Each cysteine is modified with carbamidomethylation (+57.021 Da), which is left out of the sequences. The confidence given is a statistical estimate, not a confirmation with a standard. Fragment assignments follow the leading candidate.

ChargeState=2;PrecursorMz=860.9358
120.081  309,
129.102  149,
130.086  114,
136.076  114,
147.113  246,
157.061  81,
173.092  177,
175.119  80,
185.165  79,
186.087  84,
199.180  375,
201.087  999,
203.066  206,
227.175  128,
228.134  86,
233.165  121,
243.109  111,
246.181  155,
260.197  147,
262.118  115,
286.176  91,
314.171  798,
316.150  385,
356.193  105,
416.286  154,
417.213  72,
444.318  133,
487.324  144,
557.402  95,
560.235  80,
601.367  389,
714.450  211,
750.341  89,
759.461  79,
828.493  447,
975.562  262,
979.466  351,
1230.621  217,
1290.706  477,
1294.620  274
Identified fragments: {"129.102": "y1-H2O", "130.086": "y1-NH3", "147.113": "y1", "173.092": "a2", "201.087": "b2", "260.197": "y2", "286.176": "a3", "314.171": "b3", "316.150": "internal-SDI", "444.318": "y4", "557.402": "y5", "759.461": "y7", "1230.621": "y12-CH4SO", "1294.620": "y12"}
First choice: AELIGSDEM(ox)SDIALLK
Confidence: firm
Modifications: oxidation on M9
Calculated mass: 1719.8601 Da
Precursor mass error: -1.8 ppm
Source protein: peptidase Do (VSAL_I2667, B6ELY8)
Protein positions: 129-144
Protein's organism: Aliivibrio salmonicida
Measured neutral mass: 1719.857 Da
Residues the ladder does not order: A1-E2, G5-M9, S10-D11, A13-L14

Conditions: The sample derives from Aliivibrio salmonicida LFI1238. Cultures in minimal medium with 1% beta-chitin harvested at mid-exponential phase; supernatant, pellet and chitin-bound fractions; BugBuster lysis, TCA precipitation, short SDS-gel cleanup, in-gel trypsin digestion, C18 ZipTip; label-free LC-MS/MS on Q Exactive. Sample conditions: strain: LFI1238; medium: minimal medium with 1% beta-chitin as sole carbon source; time: mid-exponential phase. Cleaved with trypsin. Measured on Q Exactive (HCD).